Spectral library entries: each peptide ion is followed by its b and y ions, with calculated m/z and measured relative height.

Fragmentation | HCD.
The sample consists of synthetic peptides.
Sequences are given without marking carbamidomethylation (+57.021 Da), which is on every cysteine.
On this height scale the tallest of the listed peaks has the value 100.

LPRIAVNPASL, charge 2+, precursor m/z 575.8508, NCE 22
[
466.787 (100%) [b9++]
510.303 (91%) [b10++]
764.478 (62%) [b7]
431.269 (56%) [b8++]
387.224 (44%) [y4]
219.134 (42%) [y2]
932.568 (32%) [b9]
650.435 (15%) [b6]
382.742 (10%) [b7++]
132.102 (3%) [y1]
519.309 (3%) [y10++]
1019.600 (3%) [b10]
551.366 (2%) [b5]
367.245 (1%) [b3]
]

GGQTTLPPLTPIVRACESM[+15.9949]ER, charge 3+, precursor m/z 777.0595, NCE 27
[
886.445 (100%) [y15++]
942.987 (12%) [y16++]
558.288 (5%) [b6]
993.511 (5%) [y17++]
837.919 (4%) [y14++]
1044.035 (3%) [y18++]
243.109 (2%) [b3]
344.156 (2%) [b4]
445.204 (2%) [b5]
]

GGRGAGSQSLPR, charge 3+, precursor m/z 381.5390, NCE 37
[
272.172 (100%) [y2]
472.288 (89%) [y4]
175.119 (57%) [y1]
456.231 (45%) [b6]
385.256 (21%) [y3]
399.210 (19%) [b5]
543.263 (17%) [b7]
271.151 (13%) [b3]
328.173 (10%) [b4]
600.346 (5%) [y5]
671.322 (4%) [b8]
136.589 (3%) [y2++]
115.050 (2%) [b2]
200.109 (2%) [b5++]
758.354 (2%) [b9]
]

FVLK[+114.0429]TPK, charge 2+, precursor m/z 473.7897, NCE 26
[
700.435 (100%) [y5]
247.144 (31%) [b2]
587.351 (19%) [y4]
350.721 (11%) [y5++]
799.504 (10%) [y6]
345.213 (7%) [y3]
244.166 (6%) [y2]
147.113 (4%) [y1]
400.255 (3%) [y6++]
360.228 (2%) [b3]
602.366 (2%) [b4]
703.414 (2%) [b5]
]

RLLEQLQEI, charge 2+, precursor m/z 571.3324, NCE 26
[
881.520 (100%) [b7]
753.462 (69%) [b6]
640.378 (64%) [b5]
1010.563 (40%) [b8]
505.785 (26%) [b8++]
377.235 (21%) [b6++]
132.102 (18%) [y1]
512.319 (18%) [b4]
261.145 (14%) [y2]
383.277 (12%) [b3]
441.264 (11%) [b7++]
320.692 (10%) [b5++]
389.203 (9%) [y3]
270.192 (2%) [b2]
502.287 (2%) [y4]
630.346 (1%) [y5]
]

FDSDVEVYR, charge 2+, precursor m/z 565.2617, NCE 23
[
867.421 (100%) [y7]
263.103 (63%) [b2]
566.293 (57%) [y4]
982.448 (32%) [y8]
665.362 (29%) [y5]
780.389 (21%) [y6]
338.182 (14%) [y2]
437.251 (14%) [y3]
465.162 (14%) [b4]
564.230 (14%) [b5]
350.135 (10%) [b3]
175.119 (5%) [y1]
434.214 (5%) [y7++]
693.273 (4%) [b6]
792.341 (3%) [b7]
333.184 (1%) [y5++]
]

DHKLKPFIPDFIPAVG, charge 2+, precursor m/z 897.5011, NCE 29
[
343.198 (100%) [y4]
726.406 (50%) [b12++]
1451.805 (32%) [b12]
669.864 (31%) [b11++]
979.572 (24%) [b8]
810.451 (15%) [b14++]
859.985 (15%) [b15++]
253.093 (14%) [b2]
494.272 (12%) [b4]
622.367 (9%) [b5]
175.108 (8%) [y2]
381.188 (7%) [b3]
774.932 (7%) [b13++]
815.430 (6%) [y8]
1338.720 (5%) [b11]
246.145 (4%) [y3]
456.282 (4%) [y5]
596.330 (4%) [b10++]
839.988 (2%) [y15++]
866.488 (2%) [b7]
1172.635 (2%) [y11]
1191.652 (2%) [b10]
1076.625 (1%) [b9]
]

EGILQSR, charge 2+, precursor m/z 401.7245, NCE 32
[
503.294 (100%) [y4]
390.210 (92%) [y3]
262.151 (51%) [y2]
175.119 (16%) [y1]
187.071 (12%) [b2]
673.399 (10%) [y6]
616.378 (9%) [y5]
252.150 (6%) [y4++]
300.155 (3%) [b3]
]

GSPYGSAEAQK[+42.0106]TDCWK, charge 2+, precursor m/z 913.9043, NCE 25
[
841.878 (100%) [y14++]
1078.499 (15%) [y8]
1207.541 (13%) [y9]
1422.632 (13%) [y12]
879.403 (10%) [y6]
1278.578 (10%) [y10]
1007.461 (9%) [y7]
709.297 (7%) [y5]
1365.610 (7%) [y11]
493.223 (5%) [y3]
405.177 (4%) [b4]
608.250 (4%) [y4]
749.310 (4%) [b8]
333.192 (3%) [y2]
462.198 (3%) [b5]
549.230 (3%) [b6]
620.267 (3%) [b7]
711.820 (3%) [y12++]
820.347 (3%) [b9]
885.394 (3%) [y15++]
948.406 (3%) [b10]
1118.511 (3%) [b11]
1585.695 (3%) [y13]
147.113 (2%) [y1]
793.351 (2%) [y13++]
242.114 (1%) [b3]
]

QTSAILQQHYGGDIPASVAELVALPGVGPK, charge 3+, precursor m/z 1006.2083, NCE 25
[
554.330 (100%) [y6]
738.451 (99%) [y8]
837.519 (77%) [y9]
667.414 (67%) [y7]
1034.011 (44%) [b20++]
1150.683 (40%) [y12]
752.940 (33%) [y16++]
950.603 (31%) [y10]
1090.553 (31%) [b21++]
1512.744 (31%) [b14]
1079.646 (29%) [y11]
969.489 (21%) [b19++]
301.187 (17%) [y3]
1140.087 (17%) [b22++]
1175.605 (16%) [b23++]
756.876 (15%) [b14++]
1504.873 (14%) [y16]
700.334 (13%) [b13++]
884.437 (12%) [b17++]
840.921 (11%) [b16++]
933.971 (10%) [b18++]
1249.751 (7%) [y13]
1336.783 (7%) [y14]
230.114 (6%) [b2]
501.267 (6%) [b5]
1232.148 (5%) [b24++]
1258.679 (5%) [y25++]
1399.660 (5%) [b13]
614.351 (4%) [b6]
805.402 (4%) [b15++]
244.166 (3%) [y2]
388.183 (3%) [b4]
457.277 (3%) [y5]
742.409 (3%) [b7]
1394.256 (3%) [y28++]
1680.834 (3%) [b16]
400.255 (2%) [y4]
809.482 (2%) [y17++]
870.468 (2%) [b8]
1007.527 (2%) [b9]
1074.078 (2%) [y22++]
1170.590 (2%) [b10]
1202.137 (2%) [y24++]
1284.633 (2%) [b12]
1407.821 (2%) [y15]
1138.108 (1%) [y23++]
]

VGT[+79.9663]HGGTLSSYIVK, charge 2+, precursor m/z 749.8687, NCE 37
[
147.113 (100%) [y1]
246.181 (96%) [y2]
1024.567 (69%) [y10]
581.317 (34%) [y11++]
967.546 (20%) [y9]
359.265 (18%) [y3]
1140.472 (13%) [b11]
522.329 (12%) [y4]
809.477 (11%) [y7]
696.393 (10%) [y6]
977.409 (10%) [b10]
609.361 (9%) [y5]
157.097 (8%) [b2]
910.524 (6%) [y8]
]